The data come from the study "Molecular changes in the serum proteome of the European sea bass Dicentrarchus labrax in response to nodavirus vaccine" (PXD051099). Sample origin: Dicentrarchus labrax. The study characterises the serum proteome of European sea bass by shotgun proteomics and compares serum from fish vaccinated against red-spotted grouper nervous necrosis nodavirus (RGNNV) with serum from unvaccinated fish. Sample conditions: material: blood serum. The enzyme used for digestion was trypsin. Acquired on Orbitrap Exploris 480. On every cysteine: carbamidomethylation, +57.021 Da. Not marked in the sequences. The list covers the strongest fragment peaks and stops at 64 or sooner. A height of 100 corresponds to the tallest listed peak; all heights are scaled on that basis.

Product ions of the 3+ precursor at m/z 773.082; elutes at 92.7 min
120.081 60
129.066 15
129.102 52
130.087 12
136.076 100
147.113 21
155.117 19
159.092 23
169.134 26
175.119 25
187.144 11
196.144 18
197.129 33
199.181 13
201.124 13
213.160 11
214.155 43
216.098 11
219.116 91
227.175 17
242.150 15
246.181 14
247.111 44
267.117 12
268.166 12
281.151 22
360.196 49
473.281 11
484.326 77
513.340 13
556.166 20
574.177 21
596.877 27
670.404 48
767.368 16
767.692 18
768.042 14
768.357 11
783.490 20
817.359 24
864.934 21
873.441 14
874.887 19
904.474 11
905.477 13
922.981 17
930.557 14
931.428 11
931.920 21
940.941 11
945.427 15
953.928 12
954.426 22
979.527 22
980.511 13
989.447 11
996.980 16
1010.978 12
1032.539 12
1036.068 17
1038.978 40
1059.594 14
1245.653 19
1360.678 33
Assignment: M[Oxidation]VILVQEKDGEEFLWPVLR (99%)
Modified residues: oxidation on M1
Formula: C107H169N25O30S
Monoisotopic mass: 2316.2188 Da
Cleavages seen: 12 of 18
Protein match: Inter-alpha-trypsin inhibitor heavy chain 3b, tandem duplicate 1 (LOC127372346, A0A8P4KPX1)
Species: Dicentrarchus labrax
Explained peaks: y1 (175.119) | y4 (484.326) | y5 (670.404) | y6 (783.490) | y7 (930.557) | y8 (1059.594) | y10 (1245.653) | y11 (1360.678) | y14²⁺ (873.441) | y15²⁺ (922.981) | y16²⁺ (979.527) | y17²⁺ (1036.068) | b2 (247.111) | b3 (360.196) | b4 (473.281) | y14-NH3²⁺ (864.934) | a2 (219.116) | int(PV-CO) (169.134) | int(PV) (197.129) | int(IL-CO) (199.181) | int(VI) (213.160) | int(IL) (227.175) | F immonium (120.081) | W immonium (159.092)